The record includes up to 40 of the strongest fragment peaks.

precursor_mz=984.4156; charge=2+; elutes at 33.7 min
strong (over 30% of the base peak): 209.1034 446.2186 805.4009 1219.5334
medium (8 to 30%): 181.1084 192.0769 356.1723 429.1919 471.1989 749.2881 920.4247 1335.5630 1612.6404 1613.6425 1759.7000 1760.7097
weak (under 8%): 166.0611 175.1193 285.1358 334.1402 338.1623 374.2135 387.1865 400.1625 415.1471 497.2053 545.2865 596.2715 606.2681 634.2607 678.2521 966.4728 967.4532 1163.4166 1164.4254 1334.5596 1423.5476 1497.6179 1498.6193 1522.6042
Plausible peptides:
#1 AHFDYDPSDDPYVPC(+71.04)R (confidence 75%)
Fragment assignments: y6+ at 805.4009 | b2+ at 209.1034 | y10+ at 1219.5334 | y3+ at 446.2186 | b3+ at 356.1723 | b6+ at 749.2881 | y14+ iso1 at 1760.7097 | b4+ at 471.1989 | a2+ at 181.1084 | y14+ at 1759.7000 | y3-NH3+ at 429.1919 | y7+ at 920.4247 | y13+ iso1 at 1613.6425 | y13+ at 1612.6404 | y11+ iso1 at 1335.5630 | y11+ at 1334.5596 | b5+ at 634.2607 | y12+ iso1 at 1498.6193 | y12+ at 1497.6179 | y1+ at 175.1193 | b10+ iso1 at 1164.4254 | b10+ at 1163.4166 | int. DPSD at 415.1471 | a5+ at 606.2681 | b13+ at 1522.6042 | int. HF at 285.1358 | b3-H2O+ at 338.1623 | y4+ at 545.2865 | int. HFD at 400.1625 | b12+ at 1423.5476

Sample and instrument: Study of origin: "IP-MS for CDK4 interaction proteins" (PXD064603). The sample under study is from Homo sapiens. Enzymatic digestion was performed using trypsin. Run on Orbitrap Fusion Lumos, fragmented with HCD.